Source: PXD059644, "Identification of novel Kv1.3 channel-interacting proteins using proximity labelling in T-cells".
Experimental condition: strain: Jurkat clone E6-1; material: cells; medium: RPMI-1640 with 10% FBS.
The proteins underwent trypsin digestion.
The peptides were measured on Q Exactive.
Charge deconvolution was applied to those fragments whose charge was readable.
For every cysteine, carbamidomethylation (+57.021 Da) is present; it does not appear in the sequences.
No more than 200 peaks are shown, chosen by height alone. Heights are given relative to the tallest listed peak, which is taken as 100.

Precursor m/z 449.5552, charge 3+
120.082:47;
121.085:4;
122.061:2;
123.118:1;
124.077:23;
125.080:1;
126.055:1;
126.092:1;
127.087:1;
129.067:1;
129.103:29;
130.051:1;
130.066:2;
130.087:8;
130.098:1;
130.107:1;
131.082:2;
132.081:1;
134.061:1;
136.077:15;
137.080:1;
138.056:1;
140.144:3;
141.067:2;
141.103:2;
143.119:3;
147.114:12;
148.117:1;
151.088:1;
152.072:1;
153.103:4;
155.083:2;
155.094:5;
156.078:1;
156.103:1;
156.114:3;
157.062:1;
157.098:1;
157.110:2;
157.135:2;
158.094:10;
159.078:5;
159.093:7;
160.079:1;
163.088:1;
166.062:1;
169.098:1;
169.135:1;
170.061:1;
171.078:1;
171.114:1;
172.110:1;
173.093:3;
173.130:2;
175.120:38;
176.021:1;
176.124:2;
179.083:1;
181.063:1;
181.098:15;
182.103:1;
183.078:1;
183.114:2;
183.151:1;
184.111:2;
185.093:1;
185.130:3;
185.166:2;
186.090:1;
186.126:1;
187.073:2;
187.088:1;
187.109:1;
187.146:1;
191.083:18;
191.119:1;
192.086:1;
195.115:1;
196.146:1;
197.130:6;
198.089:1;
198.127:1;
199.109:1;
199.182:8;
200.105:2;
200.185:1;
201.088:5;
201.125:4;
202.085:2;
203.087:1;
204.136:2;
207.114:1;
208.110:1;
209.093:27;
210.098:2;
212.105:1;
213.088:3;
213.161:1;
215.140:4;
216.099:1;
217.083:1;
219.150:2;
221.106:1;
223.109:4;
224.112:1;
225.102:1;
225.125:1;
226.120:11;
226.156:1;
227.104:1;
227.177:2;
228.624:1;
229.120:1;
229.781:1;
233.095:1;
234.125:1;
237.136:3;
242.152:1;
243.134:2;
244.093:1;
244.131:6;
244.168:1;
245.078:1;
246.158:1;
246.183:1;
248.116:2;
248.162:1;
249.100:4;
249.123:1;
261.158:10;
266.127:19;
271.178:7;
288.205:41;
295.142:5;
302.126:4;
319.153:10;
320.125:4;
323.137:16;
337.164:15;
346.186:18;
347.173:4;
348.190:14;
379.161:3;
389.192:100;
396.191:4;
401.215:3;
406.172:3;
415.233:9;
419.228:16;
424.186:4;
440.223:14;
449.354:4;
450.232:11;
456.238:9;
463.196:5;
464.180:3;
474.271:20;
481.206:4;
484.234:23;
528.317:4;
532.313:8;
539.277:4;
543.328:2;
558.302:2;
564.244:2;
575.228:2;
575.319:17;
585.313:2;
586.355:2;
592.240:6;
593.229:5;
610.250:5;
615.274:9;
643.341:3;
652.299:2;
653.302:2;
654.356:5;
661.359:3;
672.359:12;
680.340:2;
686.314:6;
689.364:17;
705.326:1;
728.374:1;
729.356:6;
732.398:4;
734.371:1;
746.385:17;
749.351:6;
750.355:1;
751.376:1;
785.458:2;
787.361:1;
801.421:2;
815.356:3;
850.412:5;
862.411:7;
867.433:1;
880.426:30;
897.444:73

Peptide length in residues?
Number of residues: 12.

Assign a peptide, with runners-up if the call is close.
HQAFMAELASNK (very high, 99%)

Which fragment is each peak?
120.082: immonium F, 121.085: immonium F+i, 129.103: y1-H2O, 130.087: y1-NH3, 131.082: y2²⁺, 147.114: y1, 148.117: y1+i, 160.079: b3-H2O²⁺, 244.131: y2-NH3, 248.116: b2-H2O, 249.100: b2-NH3, 261.158: y2, 266.127: b2, 319.153: b3-H2O, 337.164: b3, 347.173: int QAF, 348.190: y3, 401.215: y4-H2O, 419.228: y4, 456.238: a4, 484.234: b4, 532.313: y5, 615.274: b5, 643.341: y6-H2O, 661.359: y6, 686.314: b6, 732.398: y7, 787.361: a7, 815.356: b7

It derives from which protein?
Spectrin beta chain, non-erythrocytic 1 (SPTBN1, Q01082), residues 1316 to 1327.

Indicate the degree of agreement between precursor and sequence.
Error in ppm: -0.8 (calculated m/z 449.5556).

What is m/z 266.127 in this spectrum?
m/z: 266.127 | Ion: b2 | Description: the first 2 residues (HQ), charge 1+